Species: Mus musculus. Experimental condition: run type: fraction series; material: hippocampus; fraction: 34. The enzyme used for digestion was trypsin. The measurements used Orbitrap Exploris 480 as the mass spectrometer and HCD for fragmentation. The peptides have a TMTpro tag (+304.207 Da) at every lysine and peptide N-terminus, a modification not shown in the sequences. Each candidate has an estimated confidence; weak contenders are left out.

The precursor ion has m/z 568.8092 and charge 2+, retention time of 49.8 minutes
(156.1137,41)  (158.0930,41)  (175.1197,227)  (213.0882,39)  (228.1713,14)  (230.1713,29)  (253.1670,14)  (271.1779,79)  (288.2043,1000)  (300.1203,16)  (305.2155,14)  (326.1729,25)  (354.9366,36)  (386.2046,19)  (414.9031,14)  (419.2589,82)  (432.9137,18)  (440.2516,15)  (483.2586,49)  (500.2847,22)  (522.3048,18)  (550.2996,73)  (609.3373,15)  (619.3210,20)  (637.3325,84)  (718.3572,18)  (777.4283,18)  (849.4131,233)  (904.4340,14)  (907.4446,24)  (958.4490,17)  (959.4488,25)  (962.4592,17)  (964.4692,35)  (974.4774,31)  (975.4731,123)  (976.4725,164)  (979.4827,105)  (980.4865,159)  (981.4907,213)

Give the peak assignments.
288.2043: y2
849.4131: b5
175.1197: y1
637.3325: b3
419.2589: b1
271.1779: y2-NH3
550.2996: b2
483.2586: y4-NH3
158.0930: y1-NH3
213.0882: internal PD
326.1729: internal PDL
500.2847: y4
619.3210: b3-H2O
386.2046: y3-NH3
718.3572: y6
522.3048: a2
300.1203: internal SPD
609.3373: a3
305.2155: tag ion

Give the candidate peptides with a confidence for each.
NMSPDLR [probable]

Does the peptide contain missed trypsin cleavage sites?
Missed cleavages: none.